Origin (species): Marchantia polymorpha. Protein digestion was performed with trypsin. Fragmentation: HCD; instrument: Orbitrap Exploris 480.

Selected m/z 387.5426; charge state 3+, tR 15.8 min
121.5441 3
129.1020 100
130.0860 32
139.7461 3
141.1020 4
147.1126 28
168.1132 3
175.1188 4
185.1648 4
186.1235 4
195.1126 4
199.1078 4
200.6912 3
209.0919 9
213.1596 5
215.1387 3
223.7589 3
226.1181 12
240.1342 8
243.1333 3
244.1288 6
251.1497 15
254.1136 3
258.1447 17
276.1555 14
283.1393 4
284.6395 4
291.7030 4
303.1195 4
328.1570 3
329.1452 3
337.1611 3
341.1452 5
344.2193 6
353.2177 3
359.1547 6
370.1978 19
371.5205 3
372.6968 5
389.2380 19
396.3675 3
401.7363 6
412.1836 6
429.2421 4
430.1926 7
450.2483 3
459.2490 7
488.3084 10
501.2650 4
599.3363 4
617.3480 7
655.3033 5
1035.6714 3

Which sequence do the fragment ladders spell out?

The 3+ precursor at m/z 387.5426 corresponds to a neutral mass of 1159.606 Da.

Stepping through the y ions from the C-terminus, beginning from water plus a proton (19.018):
y1 147.1126: +128.0948 = K
y2 276.1555: +129.0429 = E
y3 389.2380: +113.0825 = L/I
y4 488.3084: +99.0704 = V
y5 617.3480: +129.0396 = E
From the end of the y ladder to the whole peptide (MH+): 543.27 = a gap, left open

b ions in order from the N-terminus, measured from a proton (1.007):
b2 244.1288: +243.1215 = a gap, perhaps D + K, or R + S
b3 359.1547: +115.0259 = D

Across the two ladders, b 359.1547 to the complement of y 617.3480: 185.12 = a gap, perhaps G + K

That gives <243.1215>D<185.12>EVLEK; these steps do not settle the rest. Read L as L or I.

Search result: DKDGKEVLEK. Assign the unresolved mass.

243.1215 = DK (calculated 243.122)
185.12 = GK (calculated 185.116)
The peptide's calculated mass is 1159.608 Da.

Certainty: 0.99
Assignments: y1-H2O at 129.1020 | y1-NH3 at 130.0860 | y1 at 147.1126 | internal VL-CO at 185.1648 | internal GK at 186.1235 | internal VL at 213.1596 | internal LE-CO at 215.1387 | b2-H2O at 226.1181 | internal LE at 243.1333 | b2 at 244.1288 | y2-H2O at 258.1447 | y2 at 276.1555 | b6-H2O++ at 328.1570 | b6++ at 337.1611 | b3-H2O at 341.1452 | b3 at 359.1547 | y3 at 389.2380 | y7++ at 401.7363 | internal KDGK at 429.2421 | internal DGKE at 430.1926 | y8-H2O++ at 450.2483 | y8++ at 459.2490 | y4 at 488.3084 | y5-H2O at 599.3363 | y5 at 617.3480 | b6-H2O at 655.3033